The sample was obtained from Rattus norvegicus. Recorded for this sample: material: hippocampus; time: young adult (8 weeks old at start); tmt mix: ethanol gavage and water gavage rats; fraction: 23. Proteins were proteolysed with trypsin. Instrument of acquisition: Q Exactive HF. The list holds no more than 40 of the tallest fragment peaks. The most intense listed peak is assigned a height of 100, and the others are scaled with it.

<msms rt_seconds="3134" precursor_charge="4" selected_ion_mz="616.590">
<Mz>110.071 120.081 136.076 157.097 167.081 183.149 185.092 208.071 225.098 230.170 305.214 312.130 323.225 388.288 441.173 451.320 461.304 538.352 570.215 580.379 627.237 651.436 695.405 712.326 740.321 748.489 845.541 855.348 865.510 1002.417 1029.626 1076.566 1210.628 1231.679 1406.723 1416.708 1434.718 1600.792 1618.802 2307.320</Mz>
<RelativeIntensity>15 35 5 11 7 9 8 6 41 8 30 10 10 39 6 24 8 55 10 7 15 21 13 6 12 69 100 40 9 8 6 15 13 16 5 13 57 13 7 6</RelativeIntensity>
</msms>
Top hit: SHSEEGLDFK[TMTpro]PSPPLSK[TMTpro]
How sure: 99%
Other possibilities: nothing close
Modified residues: a TMTpro tag on K10 and a TMTpro tag on K17
Intensity explained: 82%
Neutral mass: 2462.331 Da
Fragment matches: y1 451.320, y2 538.352, y3 651.436, y4 748.489, y5 845.541, y7 1029.626, b2 225.098, b3 312.130, b4 441.173, b5 570.215, b6 627.237, b7 740.321, b8 855.348, b9 1002.417, b10 1434.718, b12 1618.802, b10-H2O 1416.708, b12-H2O 1600.792, a7 712.326, a10 1406.723, int PS-CO 157.097, int PS-H2O 167.081, int PS 185.092, int FK[TMTpro] 580.379, int DFK[TMTpro] 695.405, H immonium 110.071, F immonium 120.081, tag ion 305.214